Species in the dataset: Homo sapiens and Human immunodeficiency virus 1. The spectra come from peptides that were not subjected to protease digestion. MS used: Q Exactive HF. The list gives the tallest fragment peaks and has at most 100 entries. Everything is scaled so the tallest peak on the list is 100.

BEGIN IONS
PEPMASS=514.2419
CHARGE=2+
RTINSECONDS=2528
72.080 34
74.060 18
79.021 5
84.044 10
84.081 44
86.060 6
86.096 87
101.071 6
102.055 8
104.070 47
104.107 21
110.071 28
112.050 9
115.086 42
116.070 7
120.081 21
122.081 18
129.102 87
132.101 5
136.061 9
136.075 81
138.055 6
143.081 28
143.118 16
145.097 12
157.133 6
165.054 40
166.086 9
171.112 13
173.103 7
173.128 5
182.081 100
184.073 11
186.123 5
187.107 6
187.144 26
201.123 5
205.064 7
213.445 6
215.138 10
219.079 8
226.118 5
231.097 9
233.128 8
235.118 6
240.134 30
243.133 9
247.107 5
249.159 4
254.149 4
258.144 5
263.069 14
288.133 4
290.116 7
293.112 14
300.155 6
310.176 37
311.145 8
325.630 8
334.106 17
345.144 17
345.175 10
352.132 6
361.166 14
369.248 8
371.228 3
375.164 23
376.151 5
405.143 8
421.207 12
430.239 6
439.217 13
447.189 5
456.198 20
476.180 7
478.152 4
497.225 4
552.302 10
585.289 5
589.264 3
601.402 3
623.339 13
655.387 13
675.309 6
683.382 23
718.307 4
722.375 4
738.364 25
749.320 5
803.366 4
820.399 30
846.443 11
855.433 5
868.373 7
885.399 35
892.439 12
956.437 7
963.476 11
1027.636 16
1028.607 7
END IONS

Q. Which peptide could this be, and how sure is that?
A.
#1 AAM(+15.99)DALEKY (99%)

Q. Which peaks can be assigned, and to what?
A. 182.081 y1 | 310.176 y2 | 439.217 y3 | 552.302 y4 | 623.339 y5 | 738.364 y6 | 885.399 y7 | 956.437 y8 | 143.081 b2 | 290.116 b3 | 405.143 b4 | 476.180 b5 | 589.264 b6 | 718.307 b7 | 421.207 y3-H2O | 868.373 y7-NH3 | 892.439 y8-CH4SO | 226.118 b3-CH4SO | 115.086 a2 | 300.155 DAL internal | 334.106 AM(+15.99)D internal | 371.228 LEK internal | 447.189 M(+15.99)DAL internal | 84.044 immonium E-H2O | 84.081 immonium K-NH3 | 86.096 immonium L/I | 102.055 immonium E | 136.075 immonium Y

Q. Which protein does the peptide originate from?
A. Ribonuclease 3 (DROSHA, Q9NRR4, Homo sapiens), residues 1324 to 1332.

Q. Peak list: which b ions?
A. b2, b3, b4, b5, b6 and b7.